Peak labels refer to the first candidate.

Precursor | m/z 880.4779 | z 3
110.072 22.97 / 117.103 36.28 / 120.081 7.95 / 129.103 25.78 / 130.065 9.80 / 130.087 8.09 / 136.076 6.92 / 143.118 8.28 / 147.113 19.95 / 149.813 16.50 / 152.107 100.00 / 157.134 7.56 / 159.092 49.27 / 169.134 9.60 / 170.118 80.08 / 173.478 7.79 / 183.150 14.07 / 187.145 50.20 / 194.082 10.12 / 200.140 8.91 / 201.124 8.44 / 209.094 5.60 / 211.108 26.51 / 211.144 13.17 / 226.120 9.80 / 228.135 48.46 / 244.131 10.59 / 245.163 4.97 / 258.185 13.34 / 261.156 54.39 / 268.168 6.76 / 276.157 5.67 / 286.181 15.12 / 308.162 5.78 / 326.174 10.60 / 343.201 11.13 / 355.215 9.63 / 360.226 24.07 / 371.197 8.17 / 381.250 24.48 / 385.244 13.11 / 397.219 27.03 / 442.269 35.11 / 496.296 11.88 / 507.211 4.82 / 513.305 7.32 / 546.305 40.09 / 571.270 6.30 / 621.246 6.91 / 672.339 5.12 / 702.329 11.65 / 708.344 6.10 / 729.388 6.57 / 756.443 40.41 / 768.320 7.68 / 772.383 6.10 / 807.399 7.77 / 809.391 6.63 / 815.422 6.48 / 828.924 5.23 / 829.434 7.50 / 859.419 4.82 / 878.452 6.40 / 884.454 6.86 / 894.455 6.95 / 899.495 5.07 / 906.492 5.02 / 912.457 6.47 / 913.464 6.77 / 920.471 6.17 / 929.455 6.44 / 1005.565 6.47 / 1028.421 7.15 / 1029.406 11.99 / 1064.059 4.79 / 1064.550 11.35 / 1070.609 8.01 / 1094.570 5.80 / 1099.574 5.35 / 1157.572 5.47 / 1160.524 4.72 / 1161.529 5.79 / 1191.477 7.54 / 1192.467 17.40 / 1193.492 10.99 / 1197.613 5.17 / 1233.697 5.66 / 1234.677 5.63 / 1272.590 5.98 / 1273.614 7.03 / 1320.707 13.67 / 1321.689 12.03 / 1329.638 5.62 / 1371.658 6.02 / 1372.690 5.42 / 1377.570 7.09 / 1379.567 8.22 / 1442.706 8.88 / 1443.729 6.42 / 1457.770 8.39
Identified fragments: 147.11 [y1] | 261.16 [y2] | 360.23 [y3] | 546.31 [y4] | 756.44 [y6] | 1070.61 [y9] | 1320.71 [y11] | 1457.77 [y12] | 729.39 [y12²⁺] | 899.50 [y15²⁺] | 1064.06 [y18²⁺] | 1099.57 [y19²⁺] | 228.14 [b2] | 442.27 [b3] | 513.31 [b4] | 828.92 [b14²⁺] | 129.10 [y1-H2O] | 130.09 [y1-NH3] | 244.13 [y2-NH3] | 343.20 [y3-NH3] | 1197.61 [y20-H2O²⁺] | 211.11 [b2-NH3] | 200.14 [a2] | 496.30 [internal PIWV] | 110.07 [immonium H] | 136.08 [immonium Y] | 159.09 [immonium W]
Match: VQK[+86.0368]AVDDLNLHSYSNLPIWVNK
How sure: fairly confident, 90%
PTMs: hydroxyisobutyrylation on K3; Molecular formula: C120H187N31O36; Calculated mass: 2638.3755 Da; Matched intensity: 37%; Cleavages seen: 13 of 21; Neutral mass: 2638.412 Da; Order taken from the database: V1-Q2, V5-D7, L8-L10, S12-Y13, N15-L16, P17-I18

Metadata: organism=Mus musculus. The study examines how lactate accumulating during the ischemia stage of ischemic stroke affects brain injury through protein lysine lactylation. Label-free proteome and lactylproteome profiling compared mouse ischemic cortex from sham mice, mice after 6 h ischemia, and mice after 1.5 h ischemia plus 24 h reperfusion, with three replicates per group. Brain tissue lysed in 8 M urea, reduced, alkylated, trypsin digested; lactylpeptides enriched with pan anti-lactyllysine antibody beads; nanoLC (EASY-nLC 1000, 15 cm C18) on Q Exactive Plus, DDA top 12. Digestion: trypsin. Recorded with HCD fragmentation (instrument: Q Exactive Plus).